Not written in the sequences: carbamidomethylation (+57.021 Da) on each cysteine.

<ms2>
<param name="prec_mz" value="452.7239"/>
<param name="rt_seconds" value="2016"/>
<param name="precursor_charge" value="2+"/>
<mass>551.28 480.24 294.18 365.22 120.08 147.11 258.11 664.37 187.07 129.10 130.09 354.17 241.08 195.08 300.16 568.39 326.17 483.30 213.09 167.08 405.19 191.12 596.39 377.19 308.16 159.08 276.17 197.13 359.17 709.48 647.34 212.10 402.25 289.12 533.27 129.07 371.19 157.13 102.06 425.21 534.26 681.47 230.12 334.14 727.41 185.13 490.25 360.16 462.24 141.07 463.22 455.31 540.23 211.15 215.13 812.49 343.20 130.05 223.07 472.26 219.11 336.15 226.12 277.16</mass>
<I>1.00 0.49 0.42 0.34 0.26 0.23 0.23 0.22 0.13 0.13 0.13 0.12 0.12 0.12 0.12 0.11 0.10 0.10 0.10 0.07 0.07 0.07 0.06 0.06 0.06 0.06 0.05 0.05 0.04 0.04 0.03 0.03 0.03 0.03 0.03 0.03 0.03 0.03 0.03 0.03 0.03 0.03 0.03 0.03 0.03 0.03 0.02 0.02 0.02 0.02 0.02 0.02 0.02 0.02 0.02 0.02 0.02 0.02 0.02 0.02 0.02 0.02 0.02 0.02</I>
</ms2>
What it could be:
1. [-17.0265]-QEIADAFK - firm
Modifications: cyclisation to pyroglutamate on the N-terminus
Elemental formula: C41H61N9O14
Monoisotopic mass: 903.4338 Da
Cleavages seen: 6 of 7
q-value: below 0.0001
Protein match: Annexin (ANXA5, G1TED6)
Location: 51-58
Organism: Oryctolagus cuniculus
Order not fixed by the main ion series: Q1-E2
Fragment matches: 551.28 is y5 | 480.24 is y4 | 294.18 is y2 | 365.22 is y3 | 120.08 is imm F | 147.11 is y1 | 258.11 is internal ADA | 664.37 is y6 | 187.07 is internal AD | 129.10 is y1-H2O | 130.09 is y1-NH3 | 354.17 is b3 | 241.08 is b2 | 300.16 is internal IAD | 326.17 is a3 | 213.09 is a2 | 191.12 is internal AF-CO | 159.08 is internal AD-CO | 276.17 is y2-H2O | 647.34 is y6-NH3 | 533.27 is y5-H2O | 371.19 is internal IADA | 157.13 is internal IA-CO | 102.06 is imm E | 425.21 is b4 | 534.26 is y5-NH3 | 334.14 is internal DAF | 185.13 is internal IA | 462.24 is y4-H2O | 463.22 is y4-NH3 | 540.23 is b5 | 223.07 is b2-H2O | 219.11 is internal AF | 336.15 is b3-H2O | 277.16 is y2-NH3

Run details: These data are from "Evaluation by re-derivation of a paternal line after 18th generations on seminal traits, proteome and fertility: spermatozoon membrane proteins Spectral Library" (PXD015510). Species: Oryctolagus cuniculus cuniculus. Proteins were subjected to digestion with trypsin. The measurements were made on TripleTOF 5600.